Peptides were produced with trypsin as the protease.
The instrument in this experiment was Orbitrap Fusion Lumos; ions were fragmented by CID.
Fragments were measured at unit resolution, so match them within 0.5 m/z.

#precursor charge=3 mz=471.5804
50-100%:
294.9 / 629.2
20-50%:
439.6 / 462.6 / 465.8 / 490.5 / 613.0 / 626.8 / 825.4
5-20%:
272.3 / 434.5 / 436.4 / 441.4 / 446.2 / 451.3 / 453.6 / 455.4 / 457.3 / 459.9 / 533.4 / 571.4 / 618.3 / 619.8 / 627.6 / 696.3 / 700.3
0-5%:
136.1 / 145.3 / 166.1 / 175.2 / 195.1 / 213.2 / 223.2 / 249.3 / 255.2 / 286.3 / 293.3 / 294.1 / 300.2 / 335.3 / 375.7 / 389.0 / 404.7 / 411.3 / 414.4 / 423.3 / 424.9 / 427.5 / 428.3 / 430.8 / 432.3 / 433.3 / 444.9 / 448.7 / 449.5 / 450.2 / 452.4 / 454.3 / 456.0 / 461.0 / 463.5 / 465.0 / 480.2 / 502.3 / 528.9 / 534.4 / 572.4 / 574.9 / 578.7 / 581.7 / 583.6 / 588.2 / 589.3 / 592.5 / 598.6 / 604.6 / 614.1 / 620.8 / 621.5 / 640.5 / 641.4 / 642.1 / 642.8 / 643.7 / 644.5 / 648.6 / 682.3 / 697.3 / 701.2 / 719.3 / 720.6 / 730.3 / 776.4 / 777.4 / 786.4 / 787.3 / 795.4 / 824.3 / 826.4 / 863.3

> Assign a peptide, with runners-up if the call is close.
* (+304.21)-EVYEC(+57.02)RPR: very strong, 99%

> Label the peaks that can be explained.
{"y1": 175.2, "y2": 272.3, "y3": 428.3, "y4": 588.2, "y4 2+": 294.9, "y7 2+": 490.5, "b1": 434.5, "b2": 533.4, "b3": 696.3, "b4": 825.4, "b6 2+": 571.4, "b7 2+": 619.8, "precursor-H2O 3+": 465.8, "b2 iso1": 534.4, "b3 iso1": 697.3, "b4 iso1": 826.4}